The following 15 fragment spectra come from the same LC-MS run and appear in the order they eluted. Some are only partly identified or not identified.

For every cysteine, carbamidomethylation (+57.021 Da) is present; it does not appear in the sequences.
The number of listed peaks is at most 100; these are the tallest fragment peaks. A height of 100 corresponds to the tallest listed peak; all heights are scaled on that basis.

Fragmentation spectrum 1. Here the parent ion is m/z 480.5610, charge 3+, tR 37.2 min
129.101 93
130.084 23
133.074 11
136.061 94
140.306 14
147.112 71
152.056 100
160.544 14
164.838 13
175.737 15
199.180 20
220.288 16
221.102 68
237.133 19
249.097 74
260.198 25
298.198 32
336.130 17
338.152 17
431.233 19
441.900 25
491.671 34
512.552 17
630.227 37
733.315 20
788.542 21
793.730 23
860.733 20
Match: [Gln->pyro-Glu]-QHSS[Phospho]QDVHVVLK (confidence 0.90); or [Gln->pyro-Glu]-QHS[Phospho]SQDVHVVLK (confidence 0.10)
The fragments leave the site open.
Precursor error: +0.4 ppm | Observed mass: 1438.661 Da
Annotated peaks under the best match:
mz,ion
129.101,y1-H2O
130.084,y1-NH3
147.112,y1
221.102,a2
249.097,b2
260.198,y2
298.198,y5++
336.130,b3
491.671,b8++

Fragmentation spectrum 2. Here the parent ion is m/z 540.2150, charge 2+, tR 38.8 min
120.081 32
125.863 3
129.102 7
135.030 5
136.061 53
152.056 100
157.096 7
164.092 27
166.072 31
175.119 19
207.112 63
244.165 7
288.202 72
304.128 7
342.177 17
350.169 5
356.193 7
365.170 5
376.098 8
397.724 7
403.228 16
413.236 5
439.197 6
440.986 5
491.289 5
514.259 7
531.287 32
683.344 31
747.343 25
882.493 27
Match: SFS[Phospho]M[Oxidation]QDLR (confidence 0.95)
Precursor error: -0.0 ppm | Observed mass: 1078.415 Da
Annotated peaks:
mz,ion
120.081,imm(F)
175.119,y1
207.112,a2
288.202,y2
304.128,b3-H3PO4
403.228,y3
514.259,y4-NH3
531.287,y4
747.343,y6-H3PO4

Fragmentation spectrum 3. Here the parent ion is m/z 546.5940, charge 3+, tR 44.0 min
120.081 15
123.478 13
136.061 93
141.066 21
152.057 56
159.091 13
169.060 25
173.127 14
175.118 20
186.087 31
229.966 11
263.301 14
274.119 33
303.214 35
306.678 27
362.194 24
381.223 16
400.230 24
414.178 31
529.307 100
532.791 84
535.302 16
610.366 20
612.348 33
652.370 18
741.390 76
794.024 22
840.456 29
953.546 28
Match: ANSWQLVET[Phospho]PEKR (confidence 0.99)
Precursor error: -0.5 ppm | Observed mass: 1636.760 Da
Annotated peaks:
mz,ion
159.091,imm(W)
169.060,b2-NH3
175.118,y1
186.087,b2
274.119,int(SW)
303.214,y2
306.678,y5-H3PO4++
529.307,y4
612.348,y5-H3PO4
741.390,y6-H3PO4
840.456,y7-H3PO4
953.546,y8-H3PO4

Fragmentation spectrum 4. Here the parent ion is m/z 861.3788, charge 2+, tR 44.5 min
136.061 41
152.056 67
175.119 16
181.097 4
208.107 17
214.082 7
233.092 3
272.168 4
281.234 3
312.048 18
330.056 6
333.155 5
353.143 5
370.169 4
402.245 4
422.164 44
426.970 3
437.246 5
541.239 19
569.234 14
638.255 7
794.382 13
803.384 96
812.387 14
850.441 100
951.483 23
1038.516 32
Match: QPSGS[Phospho]FSTPGSATYVR (confidence 0.85)
Precursor error: -1.6 ppm | Observed mass: 1720.743 Da
Annotated peaks:
mz,ion
175.119,y1
208.107,b2-H2O
353.143,b4-NH3
370.169,b4
437.246,y3
812.387,p-H3PO4++
850.441,y8
951.483,y9
1038.516,y10

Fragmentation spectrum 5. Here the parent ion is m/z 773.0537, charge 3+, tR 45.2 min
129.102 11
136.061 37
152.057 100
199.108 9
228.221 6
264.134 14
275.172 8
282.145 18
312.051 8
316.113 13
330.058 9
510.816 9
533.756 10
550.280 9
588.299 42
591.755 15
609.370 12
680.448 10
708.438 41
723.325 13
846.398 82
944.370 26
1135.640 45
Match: IRPLEVPTTAGPASAST[Phospho]PTDGAK (confidence 0.30); or IRPLEVPTTAGPASAS[Phospho]TPTDGAK (confidence 0.15); or IRPLEVPTTAGPAS[Phospho]ASTPTDGAK (confidence 0.15)
The fragments leave the site open.
Observed mass: 2316.139 Da
Annotated peaks under the best match:
mz,ion
129.102,y1-H2O
275.172,y3
588.299,y6
591.755,y12++
609.370,b5
680.448,a6
708.438,b6
1135.640,b11

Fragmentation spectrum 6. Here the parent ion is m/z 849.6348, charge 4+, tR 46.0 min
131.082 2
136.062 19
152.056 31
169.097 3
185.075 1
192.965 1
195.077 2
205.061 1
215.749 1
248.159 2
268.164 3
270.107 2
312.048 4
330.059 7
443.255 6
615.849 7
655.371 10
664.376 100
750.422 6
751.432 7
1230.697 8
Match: GT[Phospho]EAPAVVTEEEDDDEETAPPVIAPRPDHTK (confidence 0.30); or GTEAPAVVT[Phospho]EEEDDDEETAPPVIAPRPDHTK (confidence 0.25)
The fragments leave the site open.
Observed mass: 3394.510 Da
Annotated peaks under the best match:
mz,ion
169.097,int(AP)
248.159,y2
268.164,int(PAV)
270.107,b3-H3PO4
443.255,y12+++
615.849,y11++
655.371,y12-H2O++
664.376,y12++
750.422,y14++
1230.697,y11

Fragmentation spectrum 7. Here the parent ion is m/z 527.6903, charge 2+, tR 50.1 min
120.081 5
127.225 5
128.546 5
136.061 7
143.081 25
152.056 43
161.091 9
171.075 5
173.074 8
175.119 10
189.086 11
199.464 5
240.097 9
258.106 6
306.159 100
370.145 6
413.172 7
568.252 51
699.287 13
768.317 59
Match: STS[Phospho]MFDMR (confidence 0.95)
Precursor error: -0.0 ppm | Observed mass: 1053.366 Da
Annotated peaks:
mz,ion
120.081,imm(F)
161.091,a2
171.075,b2-H2O
175.119,y1
189.086,b2
258.106,b3-H3PO4
306.159,y2
568.252,y4
699.287,y5
768.317,y6-H3PO4

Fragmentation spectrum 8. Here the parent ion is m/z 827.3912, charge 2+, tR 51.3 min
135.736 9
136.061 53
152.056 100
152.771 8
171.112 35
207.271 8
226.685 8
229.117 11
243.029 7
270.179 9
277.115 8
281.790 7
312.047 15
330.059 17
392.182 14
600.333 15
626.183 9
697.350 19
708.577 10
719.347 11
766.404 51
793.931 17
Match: VAVEYLDPS[Phospho]PEVQK (confidence 0.90)
Precursor error: -1.2 ppm | Observed mass: 1652.768 Da
Annotated peaks:
mz,ion
171.112,b2
270.179,b3
392.182,int(VEY)
600.333,y5
766.404,y7-H3PO4

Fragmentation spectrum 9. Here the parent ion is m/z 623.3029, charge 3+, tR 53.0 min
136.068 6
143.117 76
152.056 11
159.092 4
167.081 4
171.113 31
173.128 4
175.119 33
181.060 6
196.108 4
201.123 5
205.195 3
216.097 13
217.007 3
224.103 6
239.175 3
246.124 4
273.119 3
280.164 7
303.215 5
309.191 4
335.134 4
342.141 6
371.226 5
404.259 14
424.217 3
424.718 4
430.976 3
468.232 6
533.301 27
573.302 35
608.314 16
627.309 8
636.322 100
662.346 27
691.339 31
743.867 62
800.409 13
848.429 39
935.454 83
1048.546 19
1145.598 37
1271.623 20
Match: GLLSQGS[Phospho]PLSWEETKR (confidence 0.99)
Precursor error: -0.4 ppm | Observed mass: 1866.887 Da
Annotated peaks:
mz,ion
143.117,a2
159.092,imm(W)
171.113,b2
173.128,int(LS-CO)
175.119,y1
201.123,int(LS)
216.097,int(SQ)
273.119,int(SQG)
303.215,y2
371.226,b4
404.259,y3
424.718,y6++
468.232,y7++
533.301,y4
573.302,y9++
636.322,y11-H3PO4++
662.346,y5
743.867,y13-H3PO4++
800.409,y14-H3PO4++
848.429,y6
935.454,y7
1048.546,y8
1145.598,y9
1271.623,y11-H3PO4

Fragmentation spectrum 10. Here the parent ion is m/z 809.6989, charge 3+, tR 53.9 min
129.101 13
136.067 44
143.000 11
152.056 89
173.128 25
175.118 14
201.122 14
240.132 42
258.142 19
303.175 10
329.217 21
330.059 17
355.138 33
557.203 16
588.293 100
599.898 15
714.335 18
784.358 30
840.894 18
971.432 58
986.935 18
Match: VTGVYELSLCHVADAGS[Phospho]PGMQR (confidence 0.90)
Precursor error: -0.5 ppm | Observed mass: 2426.075 Da
Annotated peaks:
mz,ion
173.128,a2
175.118,y1
201.122,b2
240.132,b3-H2O
258.142,b3
303.175,y2
588.293,y5
714.335,y7-H3PO4
784.358,y15-H3PO4++
840.894,y16-H3PO4++
971.432,y10-H3PO4
986.935,y18-H3PO4++

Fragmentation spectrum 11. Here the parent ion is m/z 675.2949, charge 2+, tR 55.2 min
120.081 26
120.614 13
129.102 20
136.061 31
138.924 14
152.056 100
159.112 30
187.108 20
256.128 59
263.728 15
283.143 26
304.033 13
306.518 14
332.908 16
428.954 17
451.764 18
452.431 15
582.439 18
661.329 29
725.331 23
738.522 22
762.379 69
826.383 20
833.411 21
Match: SVS[Phospho]VATGLNM[Oxidation]M[Oxidation]K (confidence 0.85); or S[Phospho]VSVATGLNM[Oxidation]M[Oxidation]K (confidence 0.05)
The fragments leave the site open.
Precursor error: -1.1 ppm | Observed mass: 1348.575 Da
Annotated peaks under the best match:
mz,ion
129.102,y1-H2O
159.112,a2
187.108,b2
256.128,b3-H3PO4
661.329,y6-CH4SO
725.331,y6
762.379,y7-CH4SO
826.383,y7

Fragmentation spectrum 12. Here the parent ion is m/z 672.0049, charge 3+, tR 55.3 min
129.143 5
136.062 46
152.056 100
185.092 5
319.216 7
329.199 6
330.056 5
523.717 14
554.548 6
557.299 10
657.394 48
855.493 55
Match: SPAS[Phospho]PLNNQGIPTPAQLTK (confidence 0.45); or S[Phospho]PASPLNNQGIPTPAQLTK (confidence 0.15)
The fragments leave the site open.
Observed mass: 2012.993 Da
Annotated peaks under the best match:
mz,ion
185.092,b2
329.199,y6++
657.394,y6
855.493,y8

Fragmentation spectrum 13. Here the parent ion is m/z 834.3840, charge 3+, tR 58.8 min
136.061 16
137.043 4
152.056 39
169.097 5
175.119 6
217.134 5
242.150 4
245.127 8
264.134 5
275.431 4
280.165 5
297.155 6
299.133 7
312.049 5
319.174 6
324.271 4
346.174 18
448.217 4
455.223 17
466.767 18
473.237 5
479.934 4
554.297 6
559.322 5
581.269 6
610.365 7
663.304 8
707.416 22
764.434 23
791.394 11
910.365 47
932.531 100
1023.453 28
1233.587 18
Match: GVSASAVPFTPSS[Phospho]PLLSCSQEGSR (confidence 0.40); or GVSASAVPFT[Phospho]PSSPLLSCSQEGSR (confidence 0.35); or GVSASAVPFTPS[Phospho]SPLLSCSQEGSR (confidence 0.10)
The fragments leave the site open.
Observed mass: 2500.130 Da
Annotated peaks under the best match:
mz,ion
175.119,y1
245.127,y2-NH3
297.155,b4-H2O
319.174,y3
346.174,int(PFT)
448.217,y4
455.223,b6-H2O
473.237,b6
554.297,b7-H2O
663.304,y6
910.365,y8
1023.453,y9
1233.587,y11

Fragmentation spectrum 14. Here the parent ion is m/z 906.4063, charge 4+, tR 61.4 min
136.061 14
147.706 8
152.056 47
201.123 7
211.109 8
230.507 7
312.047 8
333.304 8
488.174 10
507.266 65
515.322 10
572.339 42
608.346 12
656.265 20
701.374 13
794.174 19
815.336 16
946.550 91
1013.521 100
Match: EVDPSTGELQSLQM[Oxidation]PESEGPSS[Phospho]LDPSQEGPTGLK (confidence 0.20); or EVDPSTGELQS[Phospho]LQM[Oxidation]PESEGPSSLDPSQEGPTGLK (confidence 0.15); or EVDPSTGELQSLQM[Oxidation]PES[Phospho]EGPSSLDPSQEGPTGLK (confidence 0.15); or EVDPSTGELQSLQM[Oxidation]PESEGPS[Phospho]SLDPSQEGPTGLK (confidence 0.10)
The fragments leave the site open.
Observed mass: 3621.596 Da
Annotated peaks under the best match:
mz,ion
201.123,a2
211.109,b2-H2O
507.266,y10++
515.322,y5
572.339,y6
701.374,y7
815.336,b8
1013.521,y10

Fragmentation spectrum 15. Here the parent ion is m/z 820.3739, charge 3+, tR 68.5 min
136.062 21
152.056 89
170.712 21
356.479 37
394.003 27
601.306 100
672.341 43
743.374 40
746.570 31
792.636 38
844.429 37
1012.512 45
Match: AYTS[Phospho]PLIDMFNNPATAAPNSQR (confidence 0.45); or AY[Phospho]TSPLIDMFNNPATAAPNSQR (confidence 0.10); or AYT[Phospho]SPLIDMFNNPATAAPNSQR (confidence 0.05)
The fragments leave the site open.
Observed mass: 2458.100 Da
Annotated peaks under the best match:
mz,ion
601.306,y5
672.341,y6
743.374,y7
844.429,y8
1012.512,y10

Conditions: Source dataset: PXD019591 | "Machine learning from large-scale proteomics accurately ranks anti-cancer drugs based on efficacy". Species of origin: Homo sapiens. Experimental condition: material: cancer cell line. The proteins had been digested by trypsin. MS/MS acquired on Q Exactive Plus.